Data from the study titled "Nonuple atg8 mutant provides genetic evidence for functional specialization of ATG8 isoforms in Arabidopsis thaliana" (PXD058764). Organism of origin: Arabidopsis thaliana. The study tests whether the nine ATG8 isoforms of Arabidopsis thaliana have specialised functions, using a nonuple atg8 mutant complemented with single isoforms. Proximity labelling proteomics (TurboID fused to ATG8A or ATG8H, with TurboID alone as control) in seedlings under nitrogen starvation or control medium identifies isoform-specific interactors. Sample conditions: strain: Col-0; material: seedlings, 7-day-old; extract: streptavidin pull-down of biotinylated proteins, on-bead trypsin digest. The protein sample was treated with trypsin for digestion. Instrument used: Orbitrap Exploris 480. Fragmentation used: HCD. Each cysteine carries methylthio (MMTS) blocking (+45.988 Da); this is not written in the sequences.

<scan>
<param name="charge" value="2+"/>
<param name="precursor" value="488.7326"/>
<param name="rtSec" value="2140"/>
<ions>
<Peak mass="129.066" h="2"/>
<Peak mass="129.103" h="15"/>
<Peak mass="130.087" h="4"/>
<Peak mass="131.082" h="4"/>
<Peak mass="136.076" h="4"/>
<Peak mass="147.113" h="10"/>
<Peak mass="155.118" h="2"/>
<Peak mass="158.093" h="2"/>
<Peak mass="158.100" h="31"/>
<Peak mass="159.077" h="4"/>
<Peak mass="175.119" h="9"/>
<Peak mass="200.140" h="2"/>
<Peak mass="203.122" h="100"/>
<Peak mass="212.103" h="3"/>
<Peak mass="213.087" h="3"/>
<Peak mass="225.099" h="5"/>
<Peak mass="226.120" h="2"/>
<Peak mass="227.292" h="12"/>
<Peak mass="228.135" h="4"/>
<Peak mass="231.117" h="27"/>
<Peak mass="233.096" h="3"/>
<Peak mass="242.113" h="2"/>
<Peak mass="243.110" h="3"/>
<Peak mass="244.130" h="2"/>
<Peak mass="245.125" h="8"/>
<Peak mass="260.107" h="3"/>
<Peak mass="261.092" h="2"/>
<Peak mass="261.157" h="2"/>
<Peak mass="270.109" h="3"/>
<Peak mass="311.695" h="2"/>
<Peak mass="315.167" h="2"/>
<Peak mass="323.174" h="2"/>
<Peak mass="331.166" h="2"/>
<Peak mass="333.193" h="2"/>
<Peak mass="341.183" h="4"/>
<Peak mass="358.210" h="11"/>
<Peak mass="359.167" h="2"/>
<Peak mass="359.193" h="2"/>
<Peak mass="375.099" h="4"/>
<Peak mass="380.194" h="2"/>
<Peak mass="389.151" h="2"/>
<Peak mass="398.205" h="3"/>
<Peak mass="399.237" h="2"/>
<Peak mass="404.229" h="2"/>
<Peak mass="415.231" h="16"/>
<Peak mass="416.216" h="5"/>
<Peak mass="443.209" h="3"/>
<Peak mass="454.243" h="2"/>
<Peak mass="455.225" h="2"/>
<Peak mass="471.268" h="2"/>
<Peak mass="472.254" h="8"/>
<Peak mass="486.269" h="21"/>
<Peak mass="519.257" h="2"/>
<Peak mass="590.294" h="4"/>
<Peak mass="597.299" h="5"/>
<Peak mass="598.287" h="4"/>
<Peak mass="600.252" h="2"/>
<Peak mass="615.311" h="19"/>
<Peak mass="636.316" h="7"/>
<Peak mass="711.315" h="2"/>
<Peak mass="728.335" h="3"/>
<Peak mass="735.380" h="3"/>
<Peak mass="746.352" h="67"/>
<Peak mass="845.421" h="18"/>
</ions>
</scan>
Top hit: MVMQ(+0.98)AGPNK
Estimated confidence: 0.99
Modifications: deamidation on Q4
Monoisotopic mass: 975.4518 Da
Share of listed intensity explained: 66%
Fragment ions: internal AG = 129.066, y1-H2O = 129.103, y1-NH3 = 130.087, y1 = 147.113, a2 = 203.122, internal PN = 212.103, internal AGP = 226.120, b2 = 231.117, internal MQ(+0.98)-CO = 233.096, y2-NH3 = 244.130, internal MQ(+0.98) = 261.092, y2 = 261.157, y3-NH3 = 341.183, y3 = 358.210, internal MQ(+0.98)AG = 389.151, y4-NH3 = 398.205, y4 = 415.231, y5 = 486.269, y6-NH3 = 598.287, y6 = 615.311, y7 = 746.352, y8 = 845.421